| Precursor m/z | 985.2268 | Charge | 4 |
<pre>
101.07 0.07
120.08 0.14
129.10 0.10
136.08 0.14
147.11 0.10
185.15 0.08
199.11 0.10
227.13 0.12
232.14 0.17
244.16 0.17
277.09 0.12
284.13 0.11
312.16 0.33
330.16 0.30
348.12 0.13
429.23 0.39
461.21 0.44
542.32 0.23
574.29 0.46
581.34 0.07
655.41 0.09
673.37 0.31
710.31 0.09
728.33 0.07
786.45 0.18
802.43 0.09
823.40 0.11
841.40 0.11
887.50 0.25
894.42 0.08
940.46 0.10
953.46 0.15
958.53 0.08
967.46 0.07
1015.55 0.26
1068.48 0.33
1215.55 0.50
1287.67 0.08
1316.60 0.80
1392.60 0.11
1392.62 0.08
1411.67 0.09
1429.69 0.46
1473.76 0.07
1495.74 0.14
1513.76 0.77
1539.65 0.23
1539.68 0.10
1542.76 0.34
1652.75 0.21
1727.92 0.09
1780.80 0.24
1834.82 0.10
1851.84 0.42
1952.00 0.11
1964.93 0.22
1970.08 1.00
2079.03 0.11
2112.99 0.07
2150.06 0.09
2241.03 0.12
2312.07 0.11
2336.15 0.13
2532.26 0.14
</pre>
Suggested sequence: VFM(ox)EQPHYTENFIQAIM(ox)EAIPEGSQGATLVIGGDGR
Estimated confidence: near certain
PTMs: oxidation on M3 and oxidation on M17
Chemical formula: C172H265N45O57S2
Monoisotopic mass: 3936.8662 Da
Bond coverage: 18 of 35
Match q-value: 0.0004
Residues whose order the peaks leave open: V1-N11, M17-E18, P21-E22, G23-Q25, G32-D34, G35-R36
Labelled peaks: 232.14 y2+, 461.21 y5+, 574.29 y6+, 673.37 y7+, 786.45 y8+, 887.50 y9+, 958.53 y10+, 1015.55 y11+, 1287.67 y14+, 1513.76 y16+, 1392.60 b11+, 1539.65 b12+, 1652.75 b13+, 1780.80 b14+, 1851.84 b15+, 1964.93 b16+, 2241.03 b18+, 2312.07 b19+, 1495.74 y16-H2O+, 1834.82 b15-NH3+, 348.12 internal M(ox)EA, 101.07 immonium Q, 120.08 immonium F, 136.08 immonium Y

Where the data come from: Digested with trypsin.